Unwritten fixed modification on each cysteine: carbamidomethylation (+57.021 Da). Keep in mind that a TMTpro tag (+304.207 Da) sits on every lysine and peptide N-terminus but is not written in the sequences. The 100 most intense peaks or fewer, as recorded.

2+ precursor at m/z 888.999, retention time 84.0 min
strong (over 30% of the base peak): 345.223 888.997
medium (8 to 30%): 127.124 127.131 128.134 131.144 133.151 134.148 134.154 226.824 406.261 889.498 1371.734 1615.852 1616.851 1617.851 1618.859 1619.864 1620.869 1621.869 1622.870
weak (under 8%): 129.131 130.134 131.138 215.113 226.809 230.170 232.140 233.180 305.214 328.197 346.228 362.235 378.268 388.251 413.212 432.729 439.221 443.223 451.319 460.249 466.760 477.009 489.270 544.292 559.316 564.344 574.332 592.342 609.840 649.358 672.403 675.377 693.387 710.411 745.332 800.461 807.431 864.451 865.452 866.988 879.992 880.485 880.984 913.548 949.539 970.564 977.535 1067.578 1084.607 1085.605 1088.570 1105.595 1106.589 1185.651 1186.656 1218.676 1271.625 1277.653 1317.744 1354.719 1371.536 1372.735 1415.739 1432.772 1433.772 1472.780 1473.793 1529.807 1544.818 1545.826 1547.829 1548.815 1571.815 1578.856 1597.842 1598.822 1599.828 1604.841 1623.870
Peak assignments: 232.140 y2 +GR, 345.223 y3 +L, 460.249 y4 +D, 559.316 y5 +V, 672.403 y6 +L, 800.461 y7 +Q, 913.548 y8 +L, 970.564 y9 +G, 1084.607 y10 +N, 1185.651 y11 +T, 1371.734 y12 +W, 406.261 b1 +T, 592.342 b2 +W, 693.387 b3 +T, 807.431 b4 +N, 864.451 b5 +G, 977.535 b6 +L, 1105.595 b7 +Q, 1218.676 b8 +L, 1317.744 b9 +V, 1432.772 b10 +D, 215.113 y2-NH3, 328.197 y3-NH3, 443.223 y4-NH3, 1067.578 y10-NH3, 1354.719 y12-NH3, 574.332 b2-H2O, 675.377 b3-H2O, 1088.570 b7-NH3, 1415.739 b10-NH3, 378.268 a1, 564.344 a2, 949.539 a6, 879.992 parent-H2O++, 880.485 parent-NH3++, 888.997 parent++, 413.212 int. NGLQ, 305.214 tag ion, 127.124 reporter, 127.131 reporter, 128.134 reporter, 129.131 reporter, 130.134 reporter, 131.138 reporter, 131.144 reporter, 133.151 reporter, 134.148 reporter, 134.154 reporter, 346.228 y3 M+1, 865.452 b5 M+1, 880.984 parent-NH3++ M+1, 889.498 parent++ M+1, 1085.605 y10 M+1, 1106.589 b7 M+1, 1186.656 y11 M+1, 1372.735 y12 M+1, 1433.772 b10 M+1
Hits:
#1 TWTNGLQLVDLGR 0.99
Modified residues: only the fixed ones
Explained intensity: 67%
Cleavages seen: 11 of 12
Protein: PLD phosphodiesterase domain-containing protein (Bd1257, Q6MNJ6)
Protein's organism: Bdellovibrio bacteriovorus
Measured neutral mass: 1775.983 Da
Order taken from the database: G12-R13

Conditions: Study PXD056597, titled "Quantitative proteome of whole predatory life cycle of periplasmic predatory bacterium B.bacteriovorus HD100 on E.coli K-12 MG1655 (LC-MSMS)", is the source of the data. Material from Bdellovibrio bacteriovorus HD100 was analysed. The protein sample was treated with trypsin for digestion. Instrument: Orbitrap Fusion Lumos.